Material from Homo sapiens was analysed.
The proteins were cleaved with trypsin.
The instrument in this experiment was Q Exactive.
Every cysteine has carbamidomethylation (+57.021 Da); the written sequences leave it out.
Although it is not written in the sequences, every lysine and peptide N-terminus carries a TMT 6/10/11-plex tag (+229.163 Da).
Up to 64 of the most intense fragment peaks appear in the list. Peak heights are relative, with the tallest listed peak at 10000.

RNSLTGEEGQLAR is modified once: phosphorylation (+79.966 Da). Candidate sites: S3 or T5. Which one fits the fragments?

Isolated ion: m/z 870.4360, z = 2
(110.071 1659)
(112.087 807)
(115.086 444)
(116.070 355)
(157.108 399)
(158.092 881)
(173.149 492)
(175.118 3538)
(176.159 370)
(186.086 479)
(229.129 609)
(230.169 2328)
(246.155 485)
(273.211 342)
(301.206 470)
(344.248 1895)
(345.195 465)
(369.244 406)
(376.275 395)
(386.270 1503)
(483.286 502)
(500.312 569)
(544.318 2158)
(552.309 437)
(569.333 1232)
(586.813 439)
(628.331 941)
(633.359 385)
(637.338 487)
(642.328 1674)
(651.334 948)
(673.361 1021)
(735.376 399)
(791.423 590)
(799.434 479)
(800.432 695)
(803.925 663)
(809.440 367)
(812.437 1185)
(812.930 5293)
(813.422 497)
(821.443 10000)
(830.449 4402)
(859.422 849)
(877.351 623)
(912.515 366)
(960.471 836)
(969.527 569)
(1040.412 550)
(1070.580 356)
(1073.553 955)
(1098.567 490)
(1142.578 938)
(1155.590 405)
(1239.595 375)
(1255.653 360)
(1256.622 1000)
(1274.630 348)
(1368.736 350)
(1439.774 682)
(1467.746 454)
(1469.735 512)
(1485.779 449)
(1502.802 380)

The position is S3, as in RNS[+79.9663]LTGEEGQLAR. Evidence: y9 at 960.471 and y10 at 1073.553. Fits S3. Does not fit T5.

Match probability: 99%
Fragment assignments:
m/z 175.118: y1
m/z 246.155: y2
m/z 544.318: y5
m/z 673.361: y6
m/z 859.422: y8
m/z 960.471: y9
m/z 1073.553: y10
m/z 386.270: b1
m/z 500.312: b2
m/z 157.108: y1-H2O
m/z 158.092: y1-NH3
m/z 229.129: y2-NH3
m/z 1142.578: y11-H3PO4
m/z 1256.622: y12-H3PO4
m/z 483.286: b2-NH3
m/z 569.333: b3-H3PO4
m/z 969.527: b7-H3PO4
m/z 1098.567: b8-H3PO4
m/z 1155.590: b9-H3PO4
m/z 642.328: b10-H3PO4++
m/z 821.443: precursor-H3PO4++
m/z 186.086: int. GQ
m/z 112.087: immonium R-NH3
m/z 230.169: intact tag